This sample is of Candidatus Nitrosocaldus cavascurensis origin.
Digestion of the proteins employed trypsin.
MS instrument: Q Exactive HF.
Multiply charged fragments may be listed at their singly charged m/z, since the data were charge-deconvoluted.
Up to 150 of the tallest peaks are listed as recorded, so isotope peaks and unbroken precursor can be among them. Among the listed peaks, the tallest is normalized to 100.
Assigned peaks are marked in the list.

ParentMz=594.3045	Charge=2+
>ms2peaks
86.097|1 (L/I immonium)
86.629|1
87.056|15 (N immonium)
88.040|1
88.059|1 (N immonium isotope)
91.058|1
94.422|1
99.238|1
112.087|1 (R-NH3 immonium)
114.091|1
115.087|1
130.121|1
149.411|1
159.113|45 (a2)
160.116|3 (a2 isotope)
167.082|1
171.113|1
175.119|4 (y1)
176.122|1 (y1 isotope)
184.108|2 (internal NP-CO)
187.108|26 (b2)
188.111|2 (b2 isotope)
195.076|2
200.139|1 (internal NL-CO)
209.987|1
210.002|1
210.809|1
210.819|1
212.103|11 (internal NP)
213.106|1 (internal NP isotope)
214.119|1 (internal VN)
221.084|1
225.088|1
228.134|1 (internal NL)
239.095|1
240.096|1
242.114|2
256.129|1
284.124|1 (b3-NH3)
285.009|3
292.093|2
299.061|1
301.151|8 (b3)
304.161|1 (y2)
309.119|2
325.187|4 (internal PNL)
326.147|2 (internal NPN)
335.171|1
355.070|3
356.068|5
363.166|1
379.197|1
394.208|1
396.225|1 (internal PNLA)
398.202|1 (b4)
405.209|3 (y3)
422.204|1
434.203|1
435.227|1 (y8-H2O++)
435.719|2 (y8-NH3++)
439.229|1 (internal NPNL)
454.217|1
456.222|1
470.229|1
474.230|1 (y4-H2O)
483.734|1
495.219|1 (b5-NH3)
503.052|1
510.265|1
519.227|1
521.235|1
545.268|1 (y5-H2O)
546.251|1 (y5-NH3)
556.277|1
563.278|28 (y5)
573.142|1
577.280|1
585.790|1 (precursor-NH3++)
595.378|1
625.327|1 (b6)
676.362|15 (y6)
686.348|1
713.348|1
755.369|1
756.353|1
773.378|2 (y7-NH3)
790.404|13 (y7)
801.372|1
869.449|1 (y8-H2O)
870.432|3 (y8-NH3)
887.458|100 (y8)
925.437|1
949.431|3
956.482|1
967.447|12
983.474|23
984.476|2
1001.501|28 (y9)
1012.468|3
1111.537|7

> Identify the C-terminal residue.
It is arginine (R).

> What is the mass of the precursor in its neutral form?
(m/z − 1.00728) × 2 = 1186.594 Da.

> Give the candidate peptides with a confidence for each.
SVNPNLASTER [high]

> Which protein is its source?
DUF1512 domain-containing protein (NCAV_1076, A0A2K5ARH6), residues 97 to 107.

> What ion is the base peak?
The ion at m/z 887.458 is y8, corresponding to the last 8 residues (PNLASTER), charge 1+.